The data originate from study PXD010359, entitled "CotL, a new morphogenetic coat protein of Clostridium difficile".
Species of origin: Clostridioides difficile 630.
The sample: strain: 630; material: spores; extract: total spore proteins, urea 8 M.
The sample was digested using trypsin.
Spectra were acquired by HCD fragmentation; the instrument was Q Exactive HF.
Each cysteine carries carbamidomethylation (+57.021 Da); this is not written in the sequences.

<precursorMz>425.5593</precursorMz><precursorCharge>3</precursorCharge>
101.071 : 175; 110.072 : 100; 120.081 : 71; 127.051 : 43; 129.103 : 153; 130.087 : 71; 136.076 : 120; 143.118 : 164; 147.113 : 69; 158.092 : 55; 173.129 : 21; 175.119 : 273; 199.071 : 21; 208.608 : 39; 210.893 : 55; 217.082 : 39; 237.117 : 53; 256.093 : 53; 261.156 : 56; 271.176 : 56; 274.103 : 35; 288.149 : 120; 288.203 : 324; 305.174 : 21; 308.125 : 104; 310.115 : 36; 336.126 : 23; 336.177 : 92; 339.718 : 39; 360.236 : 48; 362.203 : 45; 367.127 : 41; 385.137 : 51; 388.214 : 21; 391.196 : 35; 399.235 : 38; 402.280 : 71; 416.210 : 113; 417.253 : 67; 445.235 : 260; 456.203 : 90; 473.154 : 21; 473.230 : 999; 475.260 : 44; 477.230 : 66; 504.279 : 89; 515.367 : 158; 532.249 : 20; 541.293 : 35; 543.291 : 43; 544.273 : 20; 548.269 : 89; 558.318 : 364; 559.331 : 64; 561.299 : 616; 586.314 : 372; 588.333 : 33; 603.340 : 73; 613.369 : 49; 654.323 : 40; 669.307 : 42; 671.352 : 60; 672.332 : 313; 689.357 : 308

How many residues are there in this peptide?
Its length is 11 residues.

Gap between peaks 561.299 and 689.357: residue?
The two peaks differ by 128.058; this matches glutamine (Q), residue mass 128.059.

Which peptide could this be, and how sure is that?
RMQGLQGSEIR - 99%

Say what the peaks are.
473.230 b4+, 561.299 y5+, 586.314 b5+, 558.318 a5+, 288.203 y2+, 672.332 y6-NH3+, 689.357 y6+, 175.119 y1+, 445.235 a4+, 101.071 Q immonium, 288.149 b2+, 416.210 b3+, 336.177 y6-H2O++, 456.203 b4-NH3+, 504.279 y4+, 671.352 y6-H2O+, 271.176 y2-NH3+, 158.092 y1-NH3+, 237.117 b4++, 256.093 int. GSE-H2O, 543.291 y5-H2O+, 217.082 int. SE, 208.608 b3++, 399.235 y3-H2O+, 274.103 int. GSE, 388.214 a3+, 199.071 int. SE-H2O, 544.273 y5-NH3+

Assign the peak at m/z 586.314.
The peak at m/z 586.314 is b5+: the first 5 residues (RMQGL), charge 1+.